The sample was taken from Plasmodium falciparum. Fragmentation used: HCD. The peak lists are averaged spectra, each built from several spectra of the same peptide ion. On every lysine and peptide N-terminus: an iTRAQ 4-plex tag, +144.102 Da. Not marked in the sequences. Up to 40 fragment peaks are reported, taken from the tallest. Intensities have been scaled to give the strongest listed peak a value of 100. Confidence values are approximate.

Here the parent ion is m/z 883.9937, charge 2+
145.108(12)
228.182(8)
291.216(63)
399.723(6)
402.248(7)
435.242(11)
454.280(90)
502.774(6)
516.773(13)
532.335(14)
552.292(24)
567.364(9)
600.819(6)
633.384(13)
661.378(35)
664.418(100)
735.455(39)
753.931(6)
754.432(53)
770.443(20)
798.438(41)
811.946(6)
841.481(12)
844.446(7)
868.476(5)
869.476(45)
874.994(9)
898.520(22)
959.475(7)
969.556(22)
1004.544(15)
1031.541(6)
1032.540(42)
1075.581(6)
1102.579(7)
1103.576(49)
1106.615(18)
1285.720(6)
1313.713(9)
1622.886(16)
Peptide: DKEHAYAPIYK [almost certain]
Formula: C74[13C]9H127N18[15N]3O21
Monoisotopic mass: 1765.9728 Da
Share of listed intensity explained: 91%
Cleavages seen: 10 of 10
Organism: Plasmodium falciparum
Order not fixed by the main ion series: none
What each peak is: 145.108: tag ion, 291.216: y_1, 402.248: KE internal, 435.242: b_5^2+, 454.280: y_2, 516.773: b_6^2+, 532.335: b_2, 552.292: b_7^2+, 567.364: y_3, 600.819: b_8^2+, 633.384: a_3, 661.378: b_3, 664.418: y_4, 735.455: y_5, 754.432: y_10^2+, 770.443: a_4, 798.438: b_4, 841.481: a_5, 869.476: b_5, 874.994: precursor-18^2+, 898.520: y_6, 969.556: y_7, 1004.544: a_6, 1032.540: b_6, 1075.581: a_7, 1103.576: b_7, 1106.615: y_8, 1285.720: a_9, 1313.713: b_9